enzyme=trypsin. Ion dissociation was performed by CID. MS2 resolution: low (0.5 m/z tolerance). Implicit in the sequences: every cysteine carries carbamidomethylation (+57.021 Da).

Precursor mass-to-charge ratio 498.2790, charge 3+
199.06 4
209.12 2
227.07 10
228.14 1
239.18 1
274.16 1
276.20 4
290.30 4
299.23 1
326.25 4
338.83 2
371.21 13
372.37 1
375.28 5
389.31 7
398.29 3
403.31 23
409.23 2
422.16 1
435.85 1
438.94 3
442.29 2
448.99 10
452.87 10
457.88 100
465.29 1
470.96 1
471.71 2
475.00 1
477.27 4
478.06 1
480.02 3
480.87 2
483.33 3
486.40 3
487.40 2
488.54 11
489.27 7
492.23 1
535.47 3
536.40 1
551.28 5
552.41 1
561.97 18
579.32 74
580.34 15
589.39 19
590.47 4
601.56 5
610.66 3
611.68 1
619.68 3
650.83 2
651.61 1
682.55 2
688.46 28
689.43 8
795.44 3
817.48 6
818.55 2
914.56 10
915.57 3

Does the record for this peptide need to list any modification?
Modifications to report: none.

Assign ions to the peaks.
375.28 is y3 +TVR, 488.54 is y4 +L, 589.39 is y5 +T, 688.46 is y6 +V, 817.48 is y7 +E, 914.56 is y8 +P, 457.88 is y8^2, 561.97 is y10^2 +AH, 371.21 is b3 +VRD, 442.29 is b4 +A, 579.32 is b5 +H, 290.30 is b5^2, 403.31 is b7^2 +PE, 452.87 is b8^2 +V, 448.99 is y8-H2O^2, 372.37 is b3 isotope, 580.34 is b5 isotope, 590.47 is y5 isotope, 689.43 is y6 isotope, 818.55 is y7 isotope, 915.57 is y8 isotope

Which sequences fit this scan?
VRDAHPEVTLTVR (confidence 0.99)

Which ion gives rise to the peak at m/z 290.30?
It is b5^2 at m/z 290.30: the first 5 residues (VRDAH), charge 2+.

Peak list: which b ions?
b3, b4, b5, b7 and b8.